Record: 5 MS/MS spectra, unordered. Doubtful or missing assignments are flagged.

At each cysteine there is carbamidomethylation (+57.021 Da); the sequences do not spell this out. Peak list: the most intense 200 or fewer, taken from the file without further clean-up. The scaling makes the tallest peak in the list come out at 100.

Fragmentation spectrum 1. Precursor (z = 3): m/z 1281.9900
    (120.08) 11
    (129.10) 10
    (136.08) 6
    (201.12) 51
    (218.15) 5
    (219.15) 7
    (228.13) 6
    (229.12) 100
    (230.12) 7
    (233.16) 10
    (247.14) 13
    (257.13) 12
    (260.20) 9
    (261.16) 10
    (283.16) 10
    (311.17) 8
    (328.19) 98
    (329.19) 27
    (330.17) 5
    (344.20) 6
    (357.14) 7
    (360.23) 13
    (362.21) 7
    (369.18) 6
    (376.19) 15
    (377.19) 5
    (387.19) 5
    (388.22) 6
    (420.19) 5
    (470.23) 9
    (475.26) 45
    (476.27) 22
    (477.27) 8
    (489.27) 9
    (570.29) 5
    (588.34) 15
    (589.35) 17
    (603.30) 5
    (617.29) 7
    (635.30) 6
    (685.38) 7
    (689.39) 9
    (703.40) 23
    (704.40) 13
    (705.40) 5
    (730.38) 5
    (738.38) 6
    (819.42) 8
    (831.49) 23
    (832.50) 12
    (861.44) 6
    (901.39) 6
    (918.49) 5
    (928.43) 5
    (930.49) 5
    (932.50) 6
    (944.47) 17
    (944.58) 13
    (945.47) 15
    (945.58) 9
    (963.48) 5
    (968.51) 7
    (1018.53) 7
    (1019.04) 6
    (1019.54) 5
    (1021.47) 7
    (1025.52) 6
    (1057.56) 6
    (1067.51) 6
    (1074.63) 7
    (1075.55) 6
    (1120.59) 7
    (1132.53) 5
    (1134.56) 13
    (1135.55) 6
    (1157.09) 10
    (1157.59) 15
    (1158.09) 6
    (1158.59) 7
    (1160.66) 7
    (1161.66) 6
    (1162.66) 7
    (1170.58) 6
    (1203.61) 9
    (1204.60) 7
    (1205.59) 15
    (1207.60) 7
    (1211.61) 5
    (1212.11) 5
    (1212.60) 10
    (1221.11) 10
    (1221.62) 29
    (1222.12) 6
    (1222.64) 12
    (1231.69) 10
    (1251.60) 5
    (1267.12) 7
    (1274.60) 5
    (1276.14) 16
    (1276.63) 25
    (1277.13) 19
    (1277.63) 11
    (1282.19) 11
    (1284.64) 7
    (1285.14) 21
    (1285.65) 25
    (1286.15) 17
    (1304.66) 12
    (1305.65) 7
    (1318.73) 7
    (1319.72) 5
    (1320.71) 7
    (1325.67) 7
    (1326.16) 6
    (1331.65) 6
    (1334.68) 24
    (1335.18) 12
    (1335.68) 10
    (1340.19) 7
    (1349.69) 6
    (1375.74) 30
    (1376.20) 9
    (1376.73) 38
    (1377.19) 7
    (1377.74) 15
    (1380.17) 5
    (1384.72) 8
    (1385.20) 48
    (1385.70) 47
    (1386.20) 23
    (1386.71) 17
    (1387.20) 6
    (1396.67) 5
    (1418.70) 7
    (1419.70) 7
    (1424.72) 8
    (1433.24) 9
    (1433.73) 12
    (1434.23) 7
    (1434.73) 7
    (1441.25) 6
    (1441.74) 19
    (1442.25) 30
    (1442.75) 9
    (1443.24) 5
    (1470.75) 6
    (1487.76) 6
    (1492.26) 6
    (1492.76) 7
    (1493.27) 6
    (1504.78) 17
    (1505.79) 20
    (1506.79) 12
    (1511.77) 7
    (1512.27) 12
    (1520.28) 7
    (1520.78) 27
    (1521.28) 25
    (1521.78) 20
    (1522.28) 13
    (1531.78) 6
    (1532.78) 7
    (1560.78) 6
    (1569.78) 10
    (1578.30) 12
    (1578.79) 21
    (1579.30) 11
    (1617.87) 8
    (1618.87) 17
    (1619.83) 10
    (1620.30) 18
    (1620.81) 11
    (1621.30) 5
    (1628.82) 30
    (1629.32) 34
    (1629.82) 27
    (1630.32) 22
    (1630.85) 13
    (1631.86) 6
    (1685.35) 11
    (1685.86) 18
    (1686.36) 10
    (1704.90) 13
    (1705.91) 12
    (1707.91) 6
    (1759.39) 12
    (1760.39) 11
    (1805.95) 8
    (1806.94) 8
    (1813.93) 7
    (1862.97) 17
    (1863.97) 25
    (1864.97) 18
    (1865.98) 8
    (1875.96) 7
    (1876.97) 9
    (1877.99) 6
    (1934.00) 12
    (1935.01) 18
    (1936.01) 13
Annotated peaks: 120.08 = F immonium, 129.10 = y1-H2O, 136.08 = Y immonium, 201.12 = a2, 219.15 = int VF-CO, 228.13 = int VQ, 229.12 = b2, 230.12 = b2 M+1, 233.16 = int FL-CO, 247.14 = int VF, 257.13 = int QQ, 260.20 = y2, 261.16 = int FL, 328.19 = b3, 329.19 = b3 M+1, 330.17 = int LTD, 344.20 = int FLT-H2O, 360.23 = int LVF, 362.21 = int FLT, 387.19 = int LTDG, 420.19 = int QQY, 475.26 = b4, 476.27 = b4 M+1, 477.27 = b4 M+2, 588.34 = b5, 589.35 = y5, 685.38 = y6-H2O, 689.39 = b6, 703.40 = y6, 704.40 = y6 M+1, 705.40 = y6 M+2, 831.49 = y7, 832.50 = y7 M+1, 861.44 = b8, 944.47 = b9-H2O, 944.58 = y8, 945.47 = b9-H2O M+1, 945.58 = y8 M+1, 1057.56 = b10-H2O, 1157.09 = y22 2+, 1157.59 = y22 2+ M+1, 1158.09 = y22 2+ M+2, 1158.59 = y22 2+ M+3, 1160.66 = y10, 1161.66 = y10 M+1, 1162.66 = y10 M+2, 1212.60 = y23-NH3 2+, 1221.11 = y23 2+, 1231.69 = y11, 1276.14 = y24-H2O 2+, 1276.63 = y24-H2O 2+ M+1, 1277.13 = y24-H2O 2+ M+2, 1277.63 = y24-H2O 2+ M+3, 1285.14 = y24 2+, 1285.65 = y24 2+ M+1, 1286.15 = y24 2+ M+2, 1318.73 = y12, 1319.72 = y12 M+1, 1320.71 = y12 M+2, 1325.67 = y25-H2O 2+, 1326.16 = y25-NH3 2+, 1334.68 = y25 2+, 1335.18 = y25 2+ M+1, 1335.68 = y25 2+ M+2, 1375.74 = y13, 1376.20 = y26-H2O 2+, 1376.73 = y13 M+1, 1377.74 = y13 M+2, 1385.20 = y26 2+, 1385.70 = y26 2+ M+1, 1386.20 = y26 2+ M+2, 1386.71 = y26 2+ M+3, 1433.24 = y27-NH3 2+, 1433.73 = y27-NH3 2+ M+1, 1434.23 = y27-NH3 2+ M+2, 1434.73 = y27-NH3 2+ M+3, 1441.74 = y27 2+, 1442.25 = y27 2+ M+1, 1442.75 = y27 2+ M+2, 1443.24 = y27 2+ M+3, 1487.76 = y14-NH3, 1492.26 = y28 2+, 1492.76 = y28 2+ M+1, 1493.27 = y28 2+ M+2, 1504.78 = y14, 1505.79 = y14 M+1, 1506.79 = y14 M+2, 1511.77 = y29-H2O 2+, 1512.27 = y29-H2O 2+ M+1, 1520.78 = y29 2+, 1521.28 = y29 2+ M+1, 1521.78 = y29 2+ M+2, 1522.28 = y29 2+ M+3, 1531.78 = b14, 1532.78 = b14 M+1, 1569.78 = y30-NH3 2+, 1578.30 = y30 2+, 1578.79 = y30 2+ M+1, 1579.30 = y30 2+ M+2, 1617.87 = y15, 1620.30 = y31-NH3 2+, 1620.81 = y31-NH3 2+ M+1, 1621.30 = y31-NH3 2+ M+2, 1628.82 = y31 2+, 1629.32 = y31 2+ M+1, 1629.82 = y31 2+ M+2, 1630.32 = y31 2+ M+3, 1685.35 = y32 2+, 1685.86 = y32 2+ M+1, 1686.36 = y32 2+ M+2, 1704.90 = y16, 1705.91 = y16 M+1, 1805.95 = y17, 1806.94 = y17 M+1, 1862.97 = y18, 1863.97 = y18 M+1, 1864.97 = y18 M+2, 1865.98 = y18 M+3, 1934.00 = y19, 1935.01 = y19 M+1, 1936.01 = y19 M+2
Suggested sequence: DLVFLTDGTITVQQYN(deam)TAGTSLEGSASEIKNLSELK (high, 90%); else DLVFLTDGTITVQQ(deam)YNTAGTSLEGSASEIKNLSELK (very low, 5%)
Precursor error: +4.4 ppm | Observed mass: 3842.948 Da

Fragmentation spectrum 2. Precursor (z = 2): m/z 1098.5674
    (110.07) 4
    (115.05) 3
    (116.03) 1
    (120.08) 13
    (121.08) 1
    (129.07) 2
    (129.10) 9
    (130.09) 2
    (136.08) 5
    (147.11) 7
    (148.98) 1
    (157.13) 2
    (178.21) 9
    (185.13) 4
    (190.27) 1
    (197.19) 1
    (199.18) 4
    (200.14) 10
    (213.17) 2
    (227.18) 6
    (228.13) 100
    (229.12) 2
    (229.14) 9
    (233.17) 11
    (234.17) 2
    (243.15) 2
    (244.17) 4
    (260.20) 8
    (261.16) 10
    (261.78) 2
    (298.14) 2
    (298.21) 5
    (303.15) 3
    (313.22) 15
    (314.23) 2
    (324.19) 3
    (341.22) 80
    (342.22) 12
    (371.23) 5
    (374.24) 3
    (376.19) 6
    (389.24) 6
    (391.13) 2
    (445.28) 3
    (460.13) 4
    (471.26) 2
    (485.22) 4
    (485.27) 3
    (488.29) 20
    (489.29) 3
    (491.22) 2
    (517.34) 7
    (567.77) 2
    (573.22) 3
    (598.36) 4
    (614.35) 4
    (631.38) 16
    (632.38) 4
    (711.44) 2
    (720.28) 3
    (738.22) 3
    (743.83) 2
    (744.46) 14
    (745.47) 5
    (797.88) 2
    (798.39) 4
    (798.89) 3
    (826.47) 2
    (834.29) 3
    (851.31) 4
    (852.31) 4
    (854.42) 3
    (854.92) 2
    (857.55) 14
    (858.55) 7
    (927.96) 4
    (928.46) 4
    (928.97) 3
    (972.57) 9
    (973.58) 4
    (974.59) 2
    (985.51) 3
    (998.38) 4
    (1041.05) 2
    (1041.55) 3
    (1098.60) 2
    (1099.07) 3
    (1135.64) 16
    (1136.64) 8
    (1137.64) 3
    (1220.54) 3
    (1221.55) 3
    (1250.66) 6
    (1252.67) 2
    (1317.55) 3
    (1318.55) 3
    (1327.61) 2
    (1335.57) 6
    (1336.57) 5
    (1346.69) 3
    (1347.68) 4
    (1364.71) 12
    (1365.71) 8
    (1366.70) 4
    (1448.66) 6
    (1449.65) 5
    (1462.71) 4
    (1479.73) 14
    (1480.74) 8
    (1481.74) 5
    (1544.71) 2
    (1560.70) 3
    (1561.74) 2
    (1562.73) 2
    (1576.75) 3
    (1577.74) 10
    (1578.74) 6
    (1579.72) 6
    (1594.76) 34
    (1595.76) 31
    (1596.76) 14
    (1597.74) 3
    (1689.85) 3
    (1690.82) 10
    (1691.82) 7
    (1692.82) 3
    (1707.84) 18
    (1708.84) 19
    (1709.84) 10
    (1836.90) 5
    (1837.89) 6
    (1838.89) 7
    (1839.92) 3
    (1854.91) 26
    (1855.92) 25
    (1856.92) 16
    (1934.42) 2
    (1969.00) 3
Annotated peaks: 120.08 = F immonium, 121.08 = F immonium M+1, 129.10 = y1-H2O, 130.09 = y1-NH3, 136.08 = Y immonium, 147.11 = y1, 199.18 = int LI-CO, 200.14 = int LN-CO, 227.18 = int LI, 228.13 = int LN, 229.12 = int ID, 229.14 = int LN M+1, 233.17 = int IF-CO, 234.17 = int IF-CO M+1, 243.15 = int NK, 260.20 = y2, 261.16 = int IF, 341.22 = int LLN, 342.22 = int LLN M+1, 371.23 = y3-H2O, 374.24 = int LIF, 376.19 = int FID, 389.24 = y3, 460.13 = int DDND, 485.27 = int LNKE, 491.22 = int FIDD, 517.34 = y4, 614.35 = y5-NH3, 631.38 = y5, 632.38 = y5 M+1, 744.46 = y6, 745.47 = y6 M+1, 797.88 = y13 2+, 798.39 = y13 2+ M+1, 798.89 = y13 2+ M+2, 857.55 = y7, 858.55 = y7 M+1, 927.96 = y15 2+, 928.46 = y15 2+ M+1, 928.97 = y15 2+ M+2, 972.57 = y8, 973.58 = y8 M+1, 974.59 = y8 M+2, 1041.05 = y17 2+, 1041.55 = y17 2+ M+1, 1135.64 = y9, 1136.64 = y9 M+1, 1137.64 = y9 M+2, 1250.66 = y10, 1346.69 = y11-H2O, 1347.68 = y11-NH3, 1364.71 = y11, 1365.71 = y11 M+1, 1366.70 = y11 M+2, 1462.71 = y12-NH3, 1479.73 = y12, 1480.74 = y12 M+1, 1481.74 = y12 M+2, 1576.75 = y13-H2O, 1577.74 = y13-NH3, 1578.74 = y13-NH3 M+1, 1579.72 = y13-NH3 M+2, 1594.76 = y13, 1595.76 = y13 M+1, 1596.76 = y13 M+2, 1597.74 = y13 M+3, 1689.85 = y14-H2O, 1690.82 = y14-NH3, 1691.82 = y14-NH3 M+1, 1692.82 = y14-NH3 M+2, 1707.84 = y14, 1708.84 = y14 M+1, 1709.84 = y14 M+2, 1836.90 = y15-H2O, 1837.89 = y15-H2O M+1, 1838.89 = y15-H2O M+2, 1854.91 = y15, 1855.92 = y15 M+1, 1856.92 = y15 M+2
Suggested sequence: (ac)-ALIFIDDNDYDLLNKELK with an M+2 precursor (very high, 99%)
Observed mass: 2195.120 Da (M+2 peak)

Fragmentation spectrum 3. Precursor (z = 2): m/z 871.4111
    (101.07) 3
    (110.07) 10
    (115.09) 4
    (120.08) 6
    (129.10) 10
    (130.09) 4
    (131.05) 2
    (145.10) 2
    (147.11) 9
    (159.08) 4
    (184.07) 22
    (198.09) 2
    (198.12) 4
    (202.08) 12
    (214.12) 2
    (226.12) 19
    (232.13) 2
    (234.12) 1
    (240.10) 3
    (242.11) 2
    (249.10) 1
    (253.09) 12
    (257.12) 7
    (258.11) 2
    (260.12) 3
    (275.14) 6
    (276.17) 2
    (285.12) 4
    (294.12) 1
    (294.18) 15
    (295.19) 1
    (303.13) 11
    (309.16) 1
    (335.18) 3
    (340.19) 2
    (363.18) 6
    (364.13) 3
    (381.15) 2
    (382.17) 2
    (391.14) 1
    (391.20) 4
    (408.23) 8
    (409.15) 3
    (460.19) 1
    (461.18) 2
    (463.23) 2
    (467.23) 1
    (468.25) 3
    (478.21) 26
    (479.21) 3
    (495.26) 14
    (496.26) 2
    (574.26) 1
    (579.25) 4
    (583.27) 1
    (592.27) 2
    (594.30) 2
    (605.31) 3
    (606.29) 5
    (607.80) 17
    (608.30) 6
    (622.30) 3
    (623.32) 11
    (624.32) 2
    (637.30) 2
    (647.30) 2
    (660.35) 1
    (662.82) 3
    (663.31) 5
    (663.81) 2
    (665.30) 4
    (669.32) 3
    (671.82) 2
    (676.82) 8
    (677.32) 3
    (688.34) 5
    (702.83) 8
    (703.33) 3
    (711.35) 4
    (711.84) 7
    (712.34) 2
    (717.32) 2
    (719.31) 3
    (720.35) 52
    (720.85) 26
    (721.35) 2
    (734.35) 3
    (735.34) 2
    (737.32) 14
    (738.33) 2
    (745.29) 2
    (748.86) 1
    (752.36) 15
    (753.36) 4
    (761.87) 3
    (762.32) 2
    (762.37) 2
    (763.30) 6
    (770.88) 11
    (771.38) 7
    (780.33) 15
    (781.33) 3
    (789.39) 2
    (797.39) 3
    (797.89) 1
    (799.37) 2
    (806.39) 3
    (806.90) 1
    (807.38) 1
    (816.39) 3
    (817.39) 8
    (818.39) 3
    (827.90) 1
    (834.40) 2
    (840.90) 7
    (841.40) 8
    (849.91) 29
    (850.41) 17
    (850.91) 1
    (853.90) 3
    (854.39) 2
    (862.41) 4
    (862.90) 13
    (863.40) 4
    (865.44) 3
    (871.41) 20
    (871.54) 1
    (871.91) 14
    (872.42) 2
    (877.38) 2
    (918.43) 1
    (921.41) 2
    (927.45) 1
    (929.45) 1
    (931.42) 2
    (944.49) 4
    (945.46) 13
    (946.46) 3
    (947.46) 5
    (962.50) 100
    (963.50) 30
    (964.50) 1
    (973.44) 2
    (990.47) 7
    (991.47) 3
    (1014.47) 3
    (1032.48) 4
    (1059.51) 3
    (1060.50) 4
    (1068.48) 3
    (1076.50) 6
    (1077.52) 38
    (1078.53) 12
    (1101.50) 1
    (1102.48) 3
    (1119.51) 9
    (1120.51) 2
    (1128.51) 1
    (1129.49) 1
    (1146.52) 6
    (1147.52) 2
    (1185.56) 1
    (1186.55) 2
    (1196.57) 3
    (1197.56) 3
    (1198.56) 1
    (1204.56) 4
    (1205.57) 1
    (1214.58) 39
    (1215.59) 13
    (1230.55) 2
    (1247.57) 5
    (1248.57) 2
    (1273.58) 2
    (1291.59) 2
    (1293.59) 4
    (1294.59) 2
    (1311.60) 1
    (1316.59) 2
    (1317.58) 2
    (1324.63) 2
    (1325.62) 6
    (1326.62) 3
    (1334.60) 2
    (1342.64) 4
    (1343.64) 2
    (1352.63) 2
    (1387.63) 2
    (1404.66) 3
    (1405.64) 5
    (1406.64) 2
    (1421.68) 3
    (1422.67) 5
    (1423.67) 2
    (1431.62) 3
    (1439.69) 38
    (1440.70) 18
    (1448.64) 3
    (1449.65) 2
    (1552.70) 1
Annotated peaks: 101.07 = Q immonium, 110.07 = H immonium, 120.08 = F immonium, 129.10 = y1-H2O, 130.09 = y1-NH3, 147.11 = y1, 184.07 = int SN-H2O, 198.12 = int PQ-CO, 202.08 = int SN, 226.12 = int PQ, 240.10 = int EQ-H2O, 253.09 = int HD, 258.11 = int EQ, 276.17 = y2-H2O, 294.18 = y2, 295.19 = y2 M+1, 340.19 = int PIE, 363.18 = int PQH, 381.15 = int QHD, 391.20 = y3-NH3, 408.23 = y3, 463.23 = int HDPI, 468.25 = int PIEQ, 478.21 = int PQHD, 479.21 = int PQHD M+1, 495.26 = y4, 496.26 = y4 M+1, 605.31 = y5-H2O, 606.29 = y5-NH3, 607.80 = y10 2+, 608.30 = y10 2+ M+1, 623.32 = y5, 624.32 = y5 M+1, 662.82 = y11-H2O 2+, 663.31 = y11-NH3 2+, 663.81 = y11-NH3 2+ M+1, 669.32 = int PIEQSN, 671.82 = y11 2+, 688.34 = int PQHDPI, 711.35 = y12-H2O 2+, 711.84 = y12-NH3 2+, 712.34 = y12-NH3 2+ M+1, 720.35 = y12 2+, 720.85 = y12 2+ M+1, 721.35 = y12 2+ M+2, 734.35 = y6-H2O, 735.34 = y6-NH3, 752.36 = y6, 753.36 = y6 M+1, 761.87 = y13-H2O 2+, 762.37 = y13-H2O 2+ M+1, 770.88 = y13 2+, 771.38 = y13 2+ M+1, 797.39 = y14-H2O 2+, 797.89 = y14-H2O 2+ M+1, 806.39 = y14 2+, 806.90 = y14 2+ M+1, 862.41 = parent-NH3 2+, 862.90 = parent-NH3 2+ M+1, 863.40 = parent-NH3 2+ M+2, 865.44 = y7, 944.49 = y8-H2O, 962.50 = y8, 963.50 = y8 M+1, 964.50 = y8 M+2, 1059.51 = y9-H2O, 1060.50 = y9-NH3, 1077.52 = y9, 1078.53 = y9 M+1, 1101.50 = b10-NH3, 1102.48 = b10-NH3 M+1, 1196.57 = y10-H2O, 1197.56 = y10-H2O M+1, 1198.56 = y10-H2O M+2, 1214.58 = y10, 1215.59 = y10 M+1, 1316.59 = b12-NH3, 1317.58 = b12-NH3 M+1, 1324.63 = y11-H2O, 1325.62 = y11-NH3, 1326.62 = y11-NH3 M+1, 1342.64 = y11, 1343.64 = y11 M+1, 1421.68 = y12-H2O, 1422.67 = y12-NH3, 1423.67 = y12-NH3 M+1, 1439.69 = y12, 1440.70 = y12 M+1
Suggested sequence: (ac)-SATPQHDPIEQSNFK with an M+1 precursor (very high, 99%)
Observed mass: 1740.808 Da (M+1 peak)

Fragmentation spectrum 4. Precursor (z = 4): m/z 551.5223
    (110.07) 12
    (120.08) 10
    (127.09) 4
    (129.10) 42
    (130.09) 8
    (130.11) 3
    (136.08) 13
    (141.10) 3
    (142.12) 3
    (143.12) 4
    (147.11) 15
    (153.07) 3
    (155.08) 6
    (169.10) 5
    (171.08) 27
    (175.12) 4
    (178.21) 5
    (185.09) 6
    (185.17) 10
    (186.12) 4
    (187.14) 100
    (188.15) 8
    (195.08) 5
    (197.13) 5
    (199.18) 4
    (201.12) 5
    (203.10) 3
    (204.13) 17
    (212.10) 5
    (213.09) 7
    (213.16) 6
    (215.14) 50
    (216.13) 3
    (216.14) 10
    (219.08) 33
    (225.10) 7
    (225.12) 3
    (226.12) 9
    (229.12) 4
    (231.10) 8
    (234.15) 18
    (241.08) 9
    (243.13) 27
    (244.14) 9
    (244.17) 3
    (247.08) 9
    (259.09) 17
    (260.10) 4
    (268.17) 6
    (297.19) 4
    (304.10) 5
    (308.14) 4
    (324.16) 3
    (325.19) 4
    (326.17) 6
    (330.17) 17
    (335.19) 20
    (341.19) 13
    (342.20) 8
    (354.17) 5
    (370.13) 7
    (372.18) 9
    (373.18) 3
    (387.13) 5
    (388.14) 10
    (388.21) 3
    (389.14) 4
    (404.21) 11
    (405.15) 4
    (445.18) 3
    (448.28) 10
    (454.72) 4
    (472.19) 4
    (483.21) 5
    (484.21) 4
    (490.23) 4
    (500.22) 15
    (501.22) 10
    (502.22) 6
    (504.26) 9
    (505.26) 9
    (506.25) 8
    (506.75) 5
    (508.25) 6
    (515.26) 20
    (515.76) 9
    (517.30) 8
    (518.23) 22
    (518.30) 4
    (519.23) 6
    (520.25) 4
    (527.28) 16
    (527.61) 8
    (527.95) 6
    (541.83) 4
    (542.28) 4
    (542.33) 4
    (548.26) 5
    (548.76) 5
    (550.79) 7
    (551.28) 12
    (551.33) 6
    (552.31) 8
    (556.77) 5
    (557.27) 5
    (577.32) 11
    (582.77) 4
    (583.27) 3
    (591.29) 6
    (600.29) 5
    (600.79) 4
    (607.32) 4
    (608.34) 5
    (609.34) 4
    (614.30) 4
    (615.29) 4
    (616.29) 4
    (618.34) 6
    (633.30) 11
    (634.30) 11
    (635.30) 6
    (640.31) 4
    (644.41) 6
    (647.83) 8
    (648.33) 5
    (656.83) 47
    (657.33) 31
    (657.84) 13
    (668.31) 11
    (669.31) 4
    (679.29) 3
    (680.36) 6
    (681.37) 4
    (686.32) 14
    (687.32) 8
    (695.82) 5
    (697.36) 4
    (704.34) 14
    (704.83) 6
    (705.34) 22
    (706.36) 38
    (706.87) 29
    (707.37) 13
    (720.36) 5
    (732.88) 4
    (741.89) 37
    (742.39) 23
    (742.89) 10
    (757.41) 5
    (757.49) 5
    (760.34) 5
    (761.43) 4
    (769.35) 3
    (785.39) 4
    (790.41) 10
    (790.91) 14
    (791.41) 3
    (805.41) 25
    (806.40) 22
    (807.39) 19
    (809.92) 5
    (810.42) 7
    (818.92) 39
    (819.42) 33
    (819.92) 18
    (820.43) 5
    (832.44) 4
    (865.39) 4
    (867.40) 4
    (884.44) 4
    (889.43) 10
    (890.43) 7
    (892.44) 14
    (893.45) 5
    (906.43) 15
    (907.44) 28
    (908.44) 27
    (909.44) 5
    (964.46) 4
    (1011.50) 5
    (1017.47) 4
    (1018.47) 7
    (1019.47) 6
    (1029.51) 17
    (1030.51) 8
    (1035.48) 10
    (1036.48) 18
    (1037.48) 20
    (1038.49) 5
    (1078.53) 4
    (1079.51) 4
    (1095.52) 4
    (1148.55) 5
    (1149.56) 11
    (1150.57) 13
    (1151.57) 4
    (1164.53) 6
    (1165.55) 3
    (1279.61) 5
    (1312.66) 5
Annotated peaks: none
Suggested sequence: unidentified
Observed mass: 2202.060 Da

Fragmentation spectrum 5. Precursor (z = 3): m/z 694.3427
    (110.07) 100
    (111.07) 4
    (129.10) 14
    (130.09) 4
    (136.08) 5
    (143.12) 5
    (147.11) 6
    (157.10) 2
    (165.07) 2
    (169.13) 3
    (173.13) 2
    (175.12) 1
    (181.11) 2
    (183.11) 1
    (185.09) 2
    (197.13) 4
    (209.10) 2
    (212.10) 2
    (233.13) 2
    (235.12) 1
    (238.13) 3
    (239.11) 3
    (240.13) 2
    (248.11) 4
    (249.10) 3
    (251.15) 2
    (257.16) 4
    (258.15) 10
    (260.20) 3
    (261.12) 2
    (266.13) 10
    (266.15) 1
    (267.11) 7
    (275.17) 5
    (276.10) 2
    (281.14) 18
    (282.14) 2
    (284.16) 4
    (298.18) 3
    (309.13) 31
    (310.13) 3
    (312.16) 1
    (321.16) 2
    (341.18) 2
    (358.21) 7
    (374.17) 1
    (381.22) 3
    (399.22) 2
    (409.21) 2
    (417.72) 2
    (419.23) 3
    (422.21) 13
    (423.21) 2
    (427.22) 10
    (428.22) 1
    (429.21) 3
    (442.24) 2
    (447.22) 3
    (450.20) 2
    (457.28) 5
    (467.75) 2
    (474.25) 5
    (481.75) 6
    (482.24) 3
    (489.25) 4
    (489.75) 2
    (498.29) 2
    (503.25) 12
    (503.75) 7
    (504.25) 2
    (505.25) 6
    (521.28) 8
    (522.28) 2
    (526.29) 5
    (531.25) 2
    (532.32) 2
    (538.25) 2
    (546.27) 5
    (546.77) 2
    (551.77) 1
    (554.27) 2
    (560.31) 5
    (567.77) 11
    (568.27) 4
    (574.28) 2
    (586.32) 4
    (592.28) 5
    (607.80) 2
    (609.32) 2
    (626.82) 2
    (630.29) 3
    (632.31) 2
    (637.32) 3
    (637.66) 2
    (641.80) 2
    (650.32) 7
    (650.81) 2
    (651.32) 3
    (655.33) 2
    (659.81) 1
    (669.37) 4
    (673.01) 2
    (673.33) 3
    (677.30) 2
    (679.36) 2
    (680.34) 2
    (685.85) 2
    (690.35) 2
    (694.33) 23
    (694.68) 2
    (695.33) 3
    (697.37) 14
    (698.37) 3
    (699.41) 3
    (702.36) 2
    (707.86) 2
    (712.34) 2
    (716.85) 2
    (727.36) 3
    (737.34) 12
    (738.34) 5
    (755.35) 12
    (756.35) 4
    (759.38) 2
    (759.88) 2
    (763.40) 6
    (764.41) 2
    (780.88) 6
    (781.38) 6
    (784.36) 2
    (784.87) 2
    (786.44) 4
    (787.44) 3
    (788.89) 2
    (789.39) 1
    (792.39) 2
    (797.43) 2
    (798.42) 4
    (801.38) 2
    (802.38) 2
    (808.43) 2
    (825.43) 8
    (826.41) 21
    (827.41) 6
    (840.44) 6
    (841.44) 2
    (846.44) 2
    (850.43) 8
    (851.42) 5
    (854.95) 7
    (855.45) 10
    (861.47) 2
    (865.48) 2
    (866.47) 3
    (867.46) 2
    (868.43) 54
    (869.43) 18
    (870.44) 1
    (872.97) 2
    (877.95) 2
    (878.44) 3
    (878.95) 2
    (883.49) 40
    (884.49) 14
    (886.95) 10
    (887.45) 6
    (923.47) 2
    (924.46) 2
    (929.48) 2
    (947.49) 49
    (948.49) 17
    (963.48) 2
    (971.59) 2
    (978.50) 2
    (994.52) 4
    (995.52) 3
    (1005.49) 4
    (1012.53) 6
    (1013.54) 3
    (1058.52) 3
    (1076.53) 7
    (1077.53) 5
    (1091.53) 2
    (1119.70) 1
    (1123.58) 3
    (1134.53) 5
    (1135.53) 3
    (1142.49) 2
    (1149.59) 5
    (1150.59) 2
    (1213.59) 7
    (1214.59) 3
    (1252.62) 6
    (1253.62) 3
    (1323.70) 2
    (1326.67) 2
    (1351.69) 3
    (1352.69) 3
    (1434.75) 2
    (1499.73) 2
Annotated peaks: 110.07 = H immonium, 111.07 = H immonium M+1, 129.10 = y1-H2O, 130.09 = y1-NH3, 136.08 = Y immonium, 147.11 = y1, 257.16 = y2-H2O, 258.15 = y2-NH3, 266.15 = int PVS-H2O, 275.17 = y2, 284.16 = int PVS, 298.18 = int PSI, 358.21 = y3-CH4SO, 422.21 = y3, 423.21 = y3 M+1, 427.22 = int EPSI, 428.22 = int EPSI M+1, 447.22 = int PVSY, 457.28 = y4-CH4SO, 474.25 = y8 2+, 521.28 = y4, 522.28 = y4 M+1, 526.29 = int PSIEV, 560.31 = int PVSYL, 586.32 = y5-CH4SO, 632.31 = y5-H2O, 637.32 = y16 3+, 637.66 = y16 3+ M+1, 650.32 = y5, 651.32 = y5 M+1, 655.33 = y11-NH3 2+, 673.33 = int PSIEVM(ox), 697.37 = int PVSYLH, 698.37 = int PVSYLH M+1, 699.41 = y6-CH4SO, 763.40 = y6, 764.41 = y6 M+1, 786.44 = y7-CH4SO, 787.44 = y7-CH4SO M+1, 788.89 = y13 2+, 789.39 = y13 2+ M+1, 850.43 = y7, 851.42 = y7 M+1, 854.95 = y15-CH4SO 2+, 855.45 = y15-CH4SO 2+ M+1, 877.95 = y15-H2O 2+, 878.44 = y15-NH3 2+, 878.95 = y15-NH3 2+ M+1, 883.49 = y8-CH4SO, 884.49 = y8-CH4SO M+1, 886.95 = y15 2+, 887.45 = y15 2+ M+1, 929.48 = y8-H2O, 947.49 = y8, 948.49 = y8 M+1, 1012.53 = y9-CH4SO, 1013.54 = y9-CH4SO M+1, 1058.52 = y9-H2O, 1076.53 = y9, 1077.53 = y9 M+1, 1149.59 = y10-CH4SO, 1150.59 = y10-CH4SO M+1, 1213.59 = y10, 1214.59 = y10 M+1, 1326.67 = y11
Suggested sequence: (ac)-GAHPVSYLHEPSIEVM(ox)QK with an M+1 precursor (very high, 99%)
Observed mass: 2080.006 Da (M+1 peak)

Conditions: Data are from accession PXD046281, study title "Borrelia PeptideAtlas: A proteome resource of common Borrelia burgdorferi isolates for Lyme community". The sample originates from Borreliella burgdorferi.